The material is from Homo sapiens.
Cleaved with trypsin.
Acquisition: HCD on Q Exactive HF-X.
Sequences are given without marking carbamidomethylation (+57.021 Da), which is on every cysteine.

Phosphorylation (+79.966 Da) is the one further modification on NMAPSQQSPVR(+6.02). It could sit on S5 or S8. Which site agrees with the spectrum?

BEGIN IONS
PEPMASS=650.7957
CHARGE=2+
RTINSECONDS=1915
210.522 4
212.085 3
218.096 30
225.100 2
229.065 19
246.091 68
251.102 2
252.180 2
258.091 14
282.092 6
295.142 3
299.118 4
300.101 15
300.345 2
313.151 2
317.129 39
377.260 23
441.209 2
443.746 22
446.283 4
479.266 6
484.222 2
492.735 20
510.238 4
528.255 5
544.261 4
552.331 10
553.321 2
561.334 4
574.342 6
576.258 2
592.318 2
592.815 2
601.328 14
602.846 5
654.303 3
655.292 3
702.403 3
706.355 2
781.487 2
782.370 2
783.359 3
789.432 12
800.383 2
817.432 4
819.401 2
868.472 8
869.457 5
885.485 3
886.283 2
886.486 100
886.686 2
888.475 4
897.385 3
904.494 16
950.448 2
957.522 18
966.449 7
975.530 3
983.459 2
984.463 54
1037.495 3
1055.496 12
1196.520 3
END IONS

Putting the modification on S8 matches y4 at 544.261 and y6 at 800.383; putting it on S5 does not. S8 carries the modification: NMAPSQQS(+79.97)PVR(+6.02).

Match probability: 99%
Labelled peaks: y3 at 377.260; y4 at 544.261; y6 at 800.383; y8 at 984.463; y8++ at 492.735; y9 at 1055.496; y9++ at 528.255; b2 at 246.091; b3 at 317.129; y4-H3PO4 at 446.283; y5-H3PO4 at 574.342; y5-H2O at 654.303; y5-NH3 at 655.292; y6-H3PO4 at 702.403; y6-H2O at 782.370; y6-NH3 at 783.359; y7-H3PO4 at 789.432; y8-H3PO4 at 886.486; y8-H2O at 966.449; y8-H3PO4++ at 443.746; y8-NH3++ at 484.222; y9-H3PO4 at 957.522; y9-H2O at 1037.495; y9-H3PO4++ at 479.266; b2-NH3 at 229.065; b3-H2O at 299.118; b3-NH3 at 300.101; a2 at 218.096; int. PSQ-H2O at 295.142; int. PSQ at 313.151; int. PSQQ at 441.209